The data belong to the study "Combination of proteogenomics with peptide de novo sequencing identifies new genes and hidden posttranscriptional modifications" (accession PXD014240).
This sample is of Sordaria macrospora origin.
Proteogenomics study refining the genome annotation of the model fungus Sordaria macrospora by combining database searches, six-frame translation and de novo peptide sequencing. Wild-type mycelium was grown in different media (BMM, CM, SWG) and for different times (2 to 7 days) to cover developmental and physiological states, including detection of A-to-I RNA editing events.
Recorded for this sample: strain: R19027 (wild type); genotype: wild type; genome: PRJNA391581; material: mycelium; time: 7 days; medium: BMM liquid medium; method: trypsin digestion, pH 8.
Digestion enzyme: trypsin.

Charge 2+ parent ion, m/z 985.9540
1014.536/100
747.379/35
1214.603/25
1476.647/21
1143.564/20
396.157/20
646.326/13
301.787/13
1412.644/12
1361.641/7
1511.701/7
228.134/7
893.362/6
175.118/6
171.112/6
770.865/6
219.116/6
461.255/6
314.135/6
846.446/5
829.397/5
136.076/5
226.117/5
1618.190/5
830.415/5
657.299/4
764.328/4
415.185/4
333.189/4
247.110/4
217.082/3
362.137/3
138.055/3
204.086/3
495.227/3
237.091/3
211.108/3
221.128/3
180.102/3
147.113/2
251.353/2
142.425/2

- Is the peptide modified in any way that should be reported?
  Yes - oxidation on M3 and oxidation on M6.

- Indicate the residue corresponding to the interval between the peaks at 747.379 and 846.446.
  A difference of 99.067 is observed; it matches valine (V), residue mass 99.068.

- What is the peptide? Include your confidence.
    TFM(+15.99)VDM(+15.99)AEPAVTGQQWK (prob. 0.99)

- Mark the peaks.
  m/z 1014.536: y9
m/z 747.379: y6
m/z 1214.603: y11
m/z 1143.564: y10
m/z 396.157: b3
m/z 646.326: y5
m/z 1361.641: y12
m/z 171.112: internal AV
m/z 219.116: internal M(+15.99)V-CO
m/z 461.255: y3
m/z 846.446: y7
m/z 764.328: b7-CH4SO
m/z 333.189: y2
m/z 247.110: internal M(+15.99)V
m/z 362.137: internal M(+15.99)VD
m/z 495.227: b4
m/z 221.128: a2
m/z 147.113: y1

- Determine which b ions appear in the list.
  b3 and b4.

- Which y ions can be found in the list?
  y1, y2, y3, y5, y6, y7, y9, y10, y11 and y12.

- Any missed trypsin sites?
  None.